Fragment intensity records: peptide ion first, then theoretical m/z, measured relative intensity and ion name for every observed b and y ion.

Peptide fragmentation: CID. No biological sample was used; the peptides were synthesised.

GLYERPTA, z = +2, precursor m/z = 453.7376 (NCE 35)
> 171.113 12.0 <b2>,
> 191.103 1.0 <y2>,
> 287.153 1.0 <y5++>,
> 288.155 10.0 <y3>,
> 334.176 11.0 <b3>,
> 368.685 87.0 <y6++>,
> 409.214 39.0 <b7++>,
> 425.227 7.0 <y7++>,
> 444.257 100.0 <y4>,
> 463.219 4.0 <b4>,
> 573.299 26.0 <y5>,
> 619.320 9.0 <b5>,
> 716.373 1.0 <b6>,
> 736.362 54.0 <y6>,
> 817.420 3.0 <b7>

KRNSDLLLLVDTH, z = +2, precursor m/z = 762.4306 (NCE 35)
> 257.124 28.0 <y2>,
> 285.203 2.0 <b2>,
> 372.151 26.0 <y3>,
> 399.246 1.0 <b3>,
> 414.240 3.0 <b7++>,
> 462.282 1.0 <y8++>,
> 471.220 31.0 <y4>,
> 486.278 2.0 <b4>,
> 527.324 6.0 <b9++>,
> 563.311 2.0 <y10++>,
> 576.859 11.0 <b10++>,
> 584.304 39.0 <y5>,
> 601.305 48.0 <b5>,
> 634.372 22.0 <b11++>,
> 684.896 12.0 <b12++>,
> 697.388 26.0 <y6>,
> 698.383 20.0 <y12++>,
> 714.389 11.0 <b6>,
> 810.472 10.0 <y7>,
> 827.473 30.0 <b7>,
> 923.556 36.0 <y8>,
> 940.557 61.0 <b8>,
> 1038.583 2.0 <y9>,
> 1053.641 53.0 <b9>,
> 1125.615 6.0 <y10>,
> 1152.710 68.0 <b10>,
> 1239.658 5.0 <y11>,
> 1267.737 100.0 <b11>,
> 1368.785 33.0 <b12>

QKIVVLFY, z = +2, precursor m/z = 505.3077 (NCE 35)
> 182.081 62.1 <y1>,
> 235.160 3.4 <b4++>,
> 329.150 82.8 <y2>,
> 341.237 3.4 <b6++>,
> 370.245 6.9 <b3>,
> 414.771 100.0 <b7++>,
> 441.278 10.3 <y7++>,
> 442.234 31.0 <y3>,
> 469.313 27.6 <b4>,
> 541.302 44.8 <y4>,
> 568.382 20.7 <b5>,
> 640.370 6.9 <y5>,
> 681.466 58.6 <b6>,
> 753.455 6.9 <y6>,
> 828.534 65.5 <b7>

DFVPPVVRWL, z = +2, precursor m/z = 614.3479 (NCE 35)
> 263.103 6.0 <b2>,
> 362.171 7.0 <b3>,
> 433.766 100.0 <y7++>,
> 474.282 2.0 <y3>,
> 483.300 5.0 <y8++>,
> 573.351 1.0 <y4>,
> 754.413 2.0 <b7>,
> 769.472 2.0 <y6>,
> 866.525 21.0 <y7>

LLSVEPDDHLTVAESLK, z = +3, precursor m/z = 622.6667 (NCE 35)
> 227.175 5.0 <b2>,
> 314.207 1.0 <b3>,
> 547.309 3.0 <y5>,
> 556.801 5.0 <y10++>,
> 610.812 4.0 <b11++>,
> 662.841 13.0 <y12++>,
> 727.362 14.0 <y13++>,
> 747.425 2.0 <y7>,
> 776.896 10.0 <y14++>,
> 820.412 100.0 <y15++>,
> 876.954 5.0 <y16++>

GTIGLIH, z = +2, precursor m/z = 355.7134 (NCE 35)
> 156.077 3.0 <y1>,
> 159.076 32.0 <b2>,
> 269.161 11.0 <y2>,
> 272.160 11.0 <b3>,
> 276.679 50.0 <y5++>,
> 327.203 11.0 <y6++>,
> 329.182 7.0 <b4>,
> 382.245 12.0 <y3>,
> 439.266 100.0 <y4>,
> 442.266 8.0 <b5>,
> 552.350 92.0 <y5>,
> 555.350 2.0 <b6>

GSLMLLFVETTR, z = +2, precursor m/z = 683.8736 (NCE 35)
> 258.145 5.0 <b3>,
> 276.167 11.0 <y2>,
> 377.214 34.0 <y3>,
> 389.185 7.0 <b4>,
> 433.243 2.0 <y7++>,
> 489.785 2.0 <y8++>,
> 502.269 23.0 <b5>,
> 506.257 59.0 <y4>,
> 555.305 4.0 <y9++>,
> 605.325 46.0 <y5>,
> 611.847 7.0 <y10++>,
> 615.353 53.0 <b6>,
> 655.363 20.0 <y11++>,
> 752.394 100.0 <y6>,
> 762.422 31.0 <b7>,
> 861.490 40.0 <b8>,
> 865.478 58.0 <y7>,
> 978.562 23.0 <y8>,
> 990.533 33.0 <b9>,
> 1091.581 14.0 <b10>,
> 1109.602 7.0 <y9>,
> 1192.628 4.0 <b11>,
> 1222.686 1.0 <y10>

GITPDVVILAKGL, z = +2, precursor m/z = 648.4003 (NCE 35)
> 189.123 3.0 <y2>,
> 272.160 18.0 <b3>,
> 317.218 16.0 <y3>,
> 369.213 2.0 <b4>,
> 388.255 20.0 <y4>,
> 406.784 1.0 <y8++>,
> 464.297 5.0 <y9++>,
> 484.240 5.0 <b5>,
> 501.340 39.0 <y5>,
> 512.824 79.0 <y10++>,
> 554.342 37.0 <b11++>,
> 563.348 100.0 <y11++>,
> 583.309 41.0 <b6>,
> 614.424 29.0 <y6>,
> 619.890 32.0 <y12++>,
> 682.377 19.0 <b7>,
> 713.492 16.0 <y7>,
> 795.461 26.0 <b8>,
> 812.560 5.0 <y8>,
> 908.545 20.0 <b9>,
> 927.587 4.0 <y9>,
> 979.582 29.0 <b10>,
> 1024.640 65.0 <y10>,
> 1107.677 22.0 <b11>,
> 1125.688 15.0 <y11>,
> 1164.699 2.0 <b12>

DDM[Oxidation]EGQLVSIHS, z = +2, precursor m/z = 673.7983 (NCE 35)
> 243.109 9.0 <y2>,
> 356.193 4.0 <y3>,
> 378.097 4.0 <b3>,
> 443.225 100.0 <y4>,
> 507.139 6.0 <b4>,
> 542.293 26.0 <y5>,
> 558.771 10.0 <y10++>,
> 564.161 4.0 <b5>,
> 616.285 4.0 <y11++>,
> 621.277 17.0 <b11++>,
> 655.377 28.0 <y6>,
> 692.219 8.0 <b6>,
> 783.436 4.0 <y7>,
> 805.303 20.0 <b7>,
> 840.457 21.0 <y8>,
> 904.372 80.0 <b8>,
> 969.500 9.0 <y9>,
> 991.404 4.0 <b9>,
> 1104.488 4.0 <b10>

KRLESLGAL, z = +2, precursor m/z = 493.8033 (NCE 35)
> 203.139 7.0 <y2>,
> 260.160 5.0 <y3>,
> 285.203 4.0 <b2>,
> 364.227 7.0 <b6++>,
> 373.245 3.0 <y4>,
> 392.737 7.0 <b7++>,
> 398.287 3.0 <b3>,
> 428.256 100.0 <b8++>,
> 429.756 1.0 <y8++>,
> 460.277 5.0 <y5>,
> 527.330 18.0 <b4>,
> 614.362 6.0 <b5>,
> 702.403 3.0 <y7>,
> 727.446 32.0 <b6>,
> 784.468 15.0 <b7>,
> 855.505 16.0 <b8>,
> 858.504 4.0 <y8>